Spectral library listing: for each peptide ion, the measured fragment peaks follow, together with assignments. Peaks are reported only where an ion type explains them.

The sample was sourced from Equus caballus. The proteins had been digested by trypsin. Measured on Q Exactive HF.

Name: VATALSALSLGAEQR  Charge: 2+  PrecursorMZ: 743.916
(1031.546, 100) [y10] (760.394, 62) [y7] (254.150, 43) [b3-H2O] (873.481, 43) [y8] (944.520, 41) [y9] (303.178, 39) [y2] (1144.634, 38) [y11] (175.119, 36) [y1] (560.277, 30) [y5] (171.113, 28) [b2]
(226.118, 25) [internal ATA-H2O] (325.186, 21) [b4-H2O] (272.160, 21) [b3] (1215.671, 18) [y12] (143.118, 14) [a2] (155.081, 11) [internal AT-H2O] (673.364, 10) [y6] (173.092, 10) [internal AT] (145.097, 8) [internal AT-CO] (357.213, 7) [internal ATAL]
(286.177, 7) [internal TAL] (244.128, 6) [internal ATA] (503.256, 6) [y4] (185.129, 6) [internal AL] (456.280, 5) [b5] (157.133, 5) [internal AL-CO]
Posterior probability: 0.99

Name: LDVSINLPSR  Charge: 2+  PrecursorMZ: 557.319
(786.446, 100) [y7] (586.332, 69) [y5] (175.119, 64) [y1] (229.119, 62) [b2] (342.178, 35) [y3-NH3] (359.203, 31) [y3] (201.124, 29) [a2] (885.518, 28) [y8] (472.286, 26) [y4] (682.386, 22) [y6-NH3]
(1000.542, 19) [y9] (187.109, 14) [internal VS] (228.134, 14) [internal IN]
Posterior probability: 0.99